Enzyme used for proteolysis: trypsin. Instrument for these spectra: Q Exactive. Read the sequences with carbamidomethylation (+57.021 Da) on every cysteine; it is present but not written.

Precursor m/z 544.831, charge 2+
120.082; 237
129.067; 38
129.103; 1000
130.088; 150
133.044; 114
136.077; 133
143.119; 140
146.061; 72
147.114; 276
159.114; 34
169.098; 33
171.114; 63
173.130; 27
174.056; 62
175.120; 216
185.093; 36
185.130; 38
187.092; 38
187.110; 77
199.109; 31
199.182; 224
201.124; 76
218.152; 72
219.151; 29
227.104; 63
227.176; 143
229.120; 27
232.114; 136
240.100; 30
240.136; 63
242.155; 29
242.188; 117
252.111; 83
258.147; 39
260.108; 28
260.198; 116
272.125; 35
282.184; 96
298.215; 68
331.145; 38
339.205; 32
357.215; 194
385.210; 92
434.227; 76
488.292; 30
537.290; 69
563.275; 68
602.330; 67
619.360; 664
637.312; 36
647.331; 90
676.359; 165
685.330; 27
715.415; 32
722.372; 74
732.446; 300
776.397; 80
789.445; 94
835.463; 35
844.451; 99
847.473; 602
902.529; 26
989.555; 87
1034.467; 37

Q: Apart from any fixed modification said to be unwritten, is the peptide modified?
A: No, nothing to report.

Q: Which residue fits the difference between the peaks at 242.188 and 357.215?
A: The gap is 115.027, which matches aspartate (D), residue mass 115.027.

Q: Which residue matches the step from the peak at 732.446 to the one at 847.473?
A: They sit 115.027 apart, and that matches aspartate (D) (residue mass 115.027).

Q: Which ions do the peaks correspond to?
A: 619.36 (y5+), 847.47 (y7+), 732.45 (y6+), 120.08 (immonium F), 175.12 (y1+), 357.22 (b3+), 242.19 (b2+), 602.33 (y5-NH3+), 339.21 (b3-H2O+), 715.42 (y6-NH3+), 488.29 (y8++)

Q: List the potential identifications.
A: LKDIPSFIR
ID confidence: very high